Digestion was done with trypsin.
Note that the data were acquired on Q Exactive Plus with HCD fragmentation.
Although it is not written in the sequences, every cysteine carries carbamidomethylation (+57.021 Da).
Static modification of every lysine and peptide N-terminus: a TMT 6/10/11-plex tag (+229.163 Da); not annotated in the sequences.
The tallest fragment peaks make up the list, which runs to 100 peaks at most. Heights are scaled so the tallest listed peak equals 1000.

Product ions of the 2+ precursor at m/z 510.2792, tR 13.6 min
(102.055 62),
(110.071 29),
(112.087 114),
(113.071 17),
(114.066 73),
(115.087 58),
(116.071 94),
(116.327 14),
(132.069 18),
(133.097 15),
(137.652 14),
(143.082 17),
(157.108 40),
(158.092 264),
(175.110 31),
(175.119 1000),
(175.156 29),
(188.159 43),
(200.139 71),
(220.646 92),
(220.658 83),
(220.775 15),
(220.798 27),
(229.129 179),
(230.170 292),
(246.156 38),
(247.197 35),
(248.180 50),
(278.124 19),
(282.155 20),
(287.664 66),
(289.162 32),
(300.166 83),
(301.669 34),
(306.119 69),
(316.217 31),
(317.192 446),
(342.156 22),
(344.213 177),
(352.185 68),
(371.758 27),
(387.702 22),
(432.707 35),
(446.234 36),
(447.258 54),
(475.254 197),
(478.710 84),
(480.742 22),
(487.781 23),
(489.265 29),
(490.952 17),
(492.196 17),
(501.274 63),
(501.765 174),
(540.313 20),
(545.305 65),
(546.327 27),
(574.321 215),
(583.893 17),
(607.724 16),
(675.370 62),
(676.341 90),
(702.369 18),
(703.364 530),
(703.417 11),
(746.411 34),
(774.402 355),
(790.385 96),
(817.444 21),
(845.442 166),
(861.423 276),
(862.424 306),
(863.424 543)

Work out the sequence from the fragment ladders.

Charge 2+ and m/z 510.2792 put the neutral mass of the precursor at 1018.544 Da.

In the y series, reading runs from the C-terminus and begins at water plus a proton (19.018):
y1 175.119: +156.101 = R
y2 246.156: +71.037 = A
y3 317.192: +71.036 = A
y4 446.234: +129.042 = E
y5 545.305: +99.071 = V
y6 676.341: +131.036 = M
End of the y ladder to MH+: 343.21 = N with the terminal +229.16

b series from the N-terminal end, starting value H+ (1.007):
b1 344.213: +343.206 = N with the terminal +229.16
b2 475.254: +131.041 = M
b3 574.321: +99.067 = V
b4 703.364: +129.043 = E
b5 774.402: +71.038 = A
b6 845.442: +71.040 = A
The gap from the last b ion to the whole peptide (MH+, less water) is 156.10, which corresponds to R

The matched peptide is NMVEAAR, calculated mass 1018.543 Da.

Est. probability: 99%
Ions assigned: 175.12 is y1, 703.36 is b4, 317.19 is y3, 774.40 is b5, 230.17 is tag ion, 158.09 is y1-17, 574.32 is b3, 475.25 is b2, 229.13 is y2-17, 344.21 is b1, 501.77 is parent-17(2+), 845.44 is b6, 112.09 is imm(R-17), 676.34 is y6, 300.17 is y3-17, 545.31 is y5, 501.27 is parent-18(2+), 675.37 is a4, 102.06 is imm(E), 115.09 is int AA-28, 447.26 is a2, 157.11 is y1-18, 246.16 is y2, 446.23 is y4, 746.41 is a5, 316.22 is a1, 546.33 is a3, 817.44 is a6, 143.08 is int AA